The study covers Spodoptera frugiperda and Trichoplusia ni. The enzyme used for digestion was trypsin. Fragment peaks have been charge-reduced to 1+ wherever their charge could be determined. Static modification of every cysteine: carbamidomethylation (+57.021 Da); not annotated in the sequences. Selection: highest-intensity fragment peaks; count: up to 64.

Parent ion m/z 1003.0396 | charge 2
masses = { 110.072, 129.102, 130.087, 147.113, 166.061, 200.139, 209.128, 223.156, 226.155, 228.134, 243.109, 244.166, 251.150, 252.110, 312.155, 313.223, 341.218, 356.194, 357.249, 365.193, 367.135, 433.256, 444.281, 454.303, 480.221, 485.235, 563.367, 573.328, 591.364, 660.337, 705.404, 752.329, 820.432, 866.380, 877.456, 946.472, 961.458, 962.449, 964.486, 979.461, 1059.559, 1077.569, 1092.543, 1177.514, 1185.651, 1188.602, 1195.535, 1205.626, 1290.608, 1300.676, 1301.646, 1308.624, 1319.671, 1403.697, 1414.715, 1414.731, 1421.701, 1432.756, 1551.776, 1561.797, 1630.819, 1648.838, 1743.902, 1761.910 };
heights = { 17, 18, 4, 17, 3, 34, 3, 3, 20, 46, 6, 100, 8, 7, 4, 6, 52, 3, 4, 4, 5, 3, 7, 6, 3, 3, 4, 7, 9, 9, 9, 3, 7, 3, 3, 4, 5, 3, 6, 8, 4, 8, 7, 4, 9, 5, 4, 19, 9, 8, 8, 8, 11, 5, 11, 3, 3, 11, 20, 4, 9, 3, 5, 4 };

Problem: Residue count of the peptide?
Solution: Residue count: 18.

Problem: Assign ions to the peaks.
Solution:
147.113: y1 +K
244.166: y2 +P
357.249: y3 +I
444.281: y4 +S
573.328: y5 +E
1185.651: y11
1300.676: y12 +N[Deamidated]
1414.715: y13 +N
1551.776: y14 +H
228.134: b2 +NL
341.218: b3 +I
454.303: b4 +I
591.364: b5 +H
705.404: b6 +N
820.432: b7 +N[Deamidated]
877.456: b8 +G
964.486: b9 +S
1077.569: b10 +I
1205.626: b11 +Q
1319.671: b12 +N
660.337: b12++
1432.756: b13 +I
1561.797: b14 +E
1648.838: b15 +S
1761.910: b16 +I
129.102: y1-H2O
130.087: y1-NH3
226.155: y2-H2O
946.472: b9-H2O
1059.559: b10-H2O
1188.602: b11-NH3
1630.819: b15-H2O
1743.902: b16-H2O
200.139: a2
313.223: a3
563.367: a5
223.156: int(IH-CO)
243.109: int(QN)
251.150: int(IH)
252.110: int(HN)
356.194: int(IQN)
365.193: int(IHN)
367.135: int(HNN[Deamidated])
480.221: int(IHNN[Deamidated])
485.235: int(QNIE)
110.072: imm. H

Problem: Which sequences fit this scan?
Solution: NLIIHNN[Deamidated]GSIQNIESIPK
Conf.: 99%
Runners-up: none found

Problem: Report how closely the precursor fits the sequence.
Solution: The error is +0.3 ppm relative to the theoretical m/z of 1003.0393.

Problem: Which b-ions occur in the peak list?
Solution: b2, b3, b4, b5, b6, b7, b8, b9, b10, b11, b12, b13, b14, b15 and b16.

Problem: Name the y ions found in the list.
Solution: y1, y2, y3, y4, y5, y11, y12, y13 and y14.